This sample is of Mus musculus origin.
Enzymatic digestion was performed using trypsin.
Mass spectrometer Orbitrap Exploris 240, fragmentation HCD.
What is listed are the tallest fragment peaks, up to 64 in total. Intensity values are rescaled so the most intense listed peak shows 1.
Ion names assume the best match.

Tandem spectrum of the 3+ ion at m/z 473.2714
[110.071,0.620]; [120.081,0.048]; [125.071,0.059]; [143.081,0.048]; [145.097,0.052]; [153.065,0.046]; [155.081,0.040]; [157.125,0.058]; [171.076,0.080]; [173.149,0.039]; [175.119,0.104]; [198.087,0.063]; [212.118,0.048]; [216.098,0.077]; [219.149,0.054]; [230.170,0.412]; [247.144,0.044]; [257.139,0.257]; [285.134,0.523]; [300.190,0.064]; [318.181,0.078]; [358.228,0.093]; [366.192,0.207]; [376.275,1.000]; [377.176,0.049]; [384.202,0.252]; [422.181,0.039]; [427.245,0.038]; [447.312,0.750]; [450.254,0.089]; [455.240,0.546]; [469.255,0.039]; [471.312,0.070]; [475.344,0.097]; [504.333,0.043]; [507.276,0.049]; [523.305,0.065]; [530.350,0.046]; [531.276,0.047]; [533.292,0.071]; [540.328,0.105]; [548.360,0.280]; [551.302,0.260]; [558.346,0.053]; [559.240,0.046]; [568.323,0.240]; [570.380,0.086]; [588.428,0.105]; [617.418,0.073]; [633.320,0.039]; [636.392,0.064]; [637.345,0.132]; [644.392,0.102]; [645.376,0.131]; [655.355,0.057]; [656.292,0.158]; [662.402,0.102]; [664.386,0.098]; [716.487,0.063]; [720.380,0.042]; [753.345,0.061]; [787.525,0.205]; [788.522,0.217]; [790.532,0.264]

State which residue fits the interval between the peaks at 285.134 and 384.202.
That is a gap of 99.068, so it matches valine (V) (residue mass 99.068).

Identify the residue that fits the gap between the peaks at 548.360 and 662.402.
Gap 114.042: asparagine (N), residue mass 114.043.

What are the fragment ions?
376.28: y1 | 447.31: y2 | 548.36: y3 | 662.40: y4 | 285.13: b2 | 384.20: b3 | 455.24: b4 | 568.32: b5 | 655.36: b6 | 530.35: y3-18 | 644.39: y4-18 | 645.38: y4-17 | 366.19: b3-18 | 637.35: b6-18 | 257.14: a2 | 427.25: a4 | 540.33: a5 | 198.09: int TN-18 | 216.10: int TN | 219.15: int FV-28 | 247.14: int FV | 318.18: int FVA | 110.07: imm(H) | 120.08: imm(F) | 230.17: cleaved tag

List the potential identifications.
HFVALSTNTAK[TMT6plex], very high, 99%